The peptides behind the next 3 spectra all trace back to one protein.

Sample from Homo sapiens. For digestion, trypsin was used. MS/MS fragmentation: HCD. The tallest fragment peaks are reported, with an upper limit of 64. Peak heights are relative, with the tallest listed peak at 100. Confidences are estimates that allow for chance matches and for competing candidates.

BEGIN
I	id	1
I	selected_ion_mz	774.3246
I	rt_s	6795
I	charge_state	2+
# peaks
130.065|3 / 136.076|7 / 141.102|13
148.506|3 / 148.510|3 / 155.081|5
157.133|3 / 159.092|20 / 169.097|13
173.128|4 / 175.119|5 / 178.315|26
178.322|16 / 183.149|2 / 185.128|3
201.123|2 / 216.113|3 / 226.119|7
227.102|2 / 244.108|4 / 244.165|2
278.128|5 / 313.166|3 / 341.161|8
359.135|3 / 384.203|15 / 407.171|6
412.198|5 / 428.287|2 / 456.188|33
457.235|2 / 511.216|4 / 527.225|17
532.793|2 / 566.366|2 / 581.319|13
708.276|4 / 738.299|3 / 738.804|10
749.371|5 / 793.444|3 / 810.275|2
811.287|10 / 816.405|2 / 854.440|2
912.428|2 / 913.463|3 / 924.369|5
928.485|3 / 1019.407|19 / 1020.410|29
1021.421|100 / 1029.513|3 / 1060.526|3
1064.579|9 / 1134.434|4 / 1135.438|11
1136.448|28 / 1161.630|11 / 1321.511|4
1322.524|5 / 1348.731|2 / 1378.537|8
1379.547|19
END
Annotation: 175.119 y1, 278.128 y2, 407.171 y3, 708.276 y5, 811.287 y6, 924.369 y7, 1021.421 y8, 511.216 y8^2, 1136.448 y9, 1322.524 y10, 1379.547 y11, 738.804 y12^2, 169.097 b2, 226.119 b3, 412.198 b4, 527.225 b5, 141.102 a2, 384.203 a4, 155.081 internal PG, 216.113 internal GW-CO, 244.108 internal GW, 341.161 internal PGW, 359.135 internal GWD, 456.188 internal PGWD, 159.092 imm. W
Leading candidate: APGWDPLCWDECR
P(correct): 99%

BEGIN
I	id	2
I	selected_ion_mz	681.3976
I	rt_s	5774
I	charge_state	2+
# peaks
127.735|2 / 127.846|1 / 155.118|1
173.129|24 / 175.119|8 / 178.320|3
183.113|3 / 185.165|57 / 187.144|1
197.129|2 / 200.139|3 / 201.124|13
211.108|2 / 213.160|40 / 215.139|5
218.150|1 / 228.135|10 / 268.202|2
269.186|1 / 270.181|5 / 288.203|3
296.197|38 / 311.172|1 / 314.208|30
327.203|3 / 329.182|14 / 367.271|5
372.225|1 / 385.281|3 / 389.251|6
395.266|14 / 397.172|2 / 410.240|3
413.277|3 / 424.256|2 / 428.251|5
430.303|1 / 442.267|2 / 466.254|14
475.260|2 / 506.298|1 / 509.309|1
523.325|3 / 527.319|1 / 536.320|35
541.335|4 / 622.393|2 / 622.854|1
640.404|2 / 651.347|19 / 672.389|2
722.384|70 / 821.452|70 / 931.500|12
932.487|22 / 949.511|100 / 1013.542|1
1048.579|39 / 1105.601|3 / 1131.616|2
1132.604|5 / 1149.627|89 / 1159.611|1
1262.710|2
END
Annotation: 175.119 y1, 288.203 y2, 389.251 y3, 536.320 y4, 651.347 y5, 722.384 y6, 821.452 y7, 949.511 y8, 475.260 y8^2, 1048.579 y9, 1149.627 y10, 1262.710 y11, 213.160 b2, 314.208 b3, 413.277 b4, 541.335 b5, 640.404 b6, 372.225 y3-NH3, 931.500 y8-H2O, 932.487 y8-NH3, 466.254 y8-H2O^2, 1131.616 y10-H2O, 1132.604 y10-NH3, 622.854 y11-H2O^2, 296.197 b3-H2O, 395.266 b4-H2O, 523.325 b5-H2O, 622.393 b6-H2O, 185.165 a2, 385.281 a4, 672.389 parent-H2O^2, 173.129 internal TV-CO, 183.113 internal TV-H2O, 187.144 internal IT-CO, 197.129 internal IT-H2O, 200.139 internal VQ-CO, 201.124 internal TV, 215.139 internal IT, 228.135 internal VQ, 311.172 internal TVQ-H2O, 327.203 internal VQV, 329.182 internal TVQ, 428.251 internal TVQV, 442.267 internal ITVQ
Leading candidate: VITVQVAN(+0.98)FTLR
P(correct): 90%

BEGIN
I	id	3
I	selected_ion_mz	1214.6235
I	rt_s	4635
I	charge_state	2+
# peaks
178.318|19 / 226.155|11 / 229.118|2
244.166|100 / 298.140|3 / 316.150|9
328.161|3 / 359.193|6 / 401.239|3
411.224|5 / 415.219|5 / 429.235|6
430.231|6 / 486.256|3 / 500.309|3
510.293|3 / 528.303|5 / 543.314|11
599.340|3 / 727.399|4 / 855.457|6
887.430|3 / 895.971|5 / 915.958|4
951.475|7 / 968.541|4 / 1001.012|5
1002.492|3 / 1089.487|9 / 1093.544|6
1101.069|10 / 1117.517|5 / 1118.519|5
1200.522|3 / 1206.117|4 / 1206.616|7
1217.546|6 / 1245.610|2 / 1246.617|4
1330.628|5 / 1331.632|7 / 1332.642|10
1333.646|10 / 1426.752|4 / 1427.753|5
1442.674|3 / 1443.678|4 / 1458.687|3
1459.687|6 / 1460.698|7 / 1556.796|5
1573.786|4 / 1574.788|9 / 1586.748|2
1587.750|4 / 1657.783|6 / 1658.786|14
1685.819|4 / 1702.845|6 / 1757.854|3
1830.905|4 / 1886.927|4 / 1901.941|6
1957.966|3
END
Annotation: 244.166 y2, 359.193 y3, 430.231 y4, 543.314 y5, 1002.492 y9, 1117.517 y10, 1245.610 y11, 1332.642 y12, 1460.698 y13, 1573.786 y14, 229.118 b2, 316.150 b3, 429.235 b4, 528.303 b5, 599.340 b6, 727.399 b7, 855.457 b8, 968.541 b9, 1426.752 b13, 226.155 y2-H2O, 1443.678 y13-NH3, 298.140 b3-H2O, 411.224 b4-H2O, 510.293 b5-H2O, 401.239 a4, 500.309 a5, 1206.117 parent-NH3^2, 328.161 internal AQQ, 415.219 internal DSLV, 1118.519 y10 M+1, 1206.616 parent-NH3^2 M+1, 1333.646 y12 M+1, 1427.753 b13 M+1
Leading candidate: LDSLVAQQLQSKN(+0.98)EC(+57.02)GILADPK
P(correct): 99%

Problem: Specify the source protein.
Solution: IgGFc-binding protein (FCGBP, Q9Y6R7).